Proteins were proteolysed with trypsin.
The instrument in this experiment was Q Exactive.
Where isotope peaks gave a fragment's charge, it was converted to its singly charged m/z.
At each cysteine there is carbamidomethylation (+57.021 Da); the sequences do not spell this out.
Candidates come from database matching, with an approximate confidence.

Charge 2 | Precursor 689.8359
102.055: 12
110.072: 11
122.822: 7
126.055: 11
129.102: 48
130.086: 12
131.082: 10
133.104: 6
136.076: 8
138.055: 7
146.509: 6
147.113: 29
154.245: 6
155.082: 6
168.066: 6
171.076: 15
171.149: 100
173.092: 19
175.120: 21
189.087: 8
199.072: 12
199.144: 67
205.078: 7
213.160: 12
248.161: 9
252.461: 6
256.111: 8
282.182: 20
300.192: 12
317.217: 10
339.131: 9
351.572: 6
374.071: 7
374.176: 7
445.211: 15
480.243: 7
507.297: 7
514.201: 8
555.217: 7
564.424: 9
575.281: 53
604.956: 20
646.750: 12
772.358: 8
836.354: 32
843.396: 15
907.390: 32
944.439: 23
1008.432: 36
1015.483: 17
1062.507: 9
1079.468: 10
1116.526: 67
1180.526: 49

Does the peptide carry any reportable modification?
Yes, it carries oxidation on M7.

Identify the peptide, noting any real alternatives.
VVTATAM(ox)NPESSR
Confidence in the match: 0.99
Runners-up: nothing close

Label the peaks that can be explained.
171.149  a2
1116.526  y11-CH4SO
199.144  b2
575.281  y5
1180.526  y11
1008.432  y9
907.390  y8
836.354  y7
944.439  y9-CH4SO
175.120  y1
282.182  b3-H2O
173.092  internal TA
1015.483  y10-CH4SO
843.396  y8-CH4SO
102.055  immonium E
300.192  b3
1079.468  y10
772.358  y7-CH4SO
155.082  internal TA-H2O

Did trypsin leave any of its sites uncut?
None.

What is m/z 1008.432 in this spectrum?
What appears at m/z 1008.432 is y9, namely the last 9 residues (TAMNPESSR), charge 1+.

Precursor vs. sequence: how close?
The theoretical m/z is 689.8352, which gives an error of +1.0 ppm.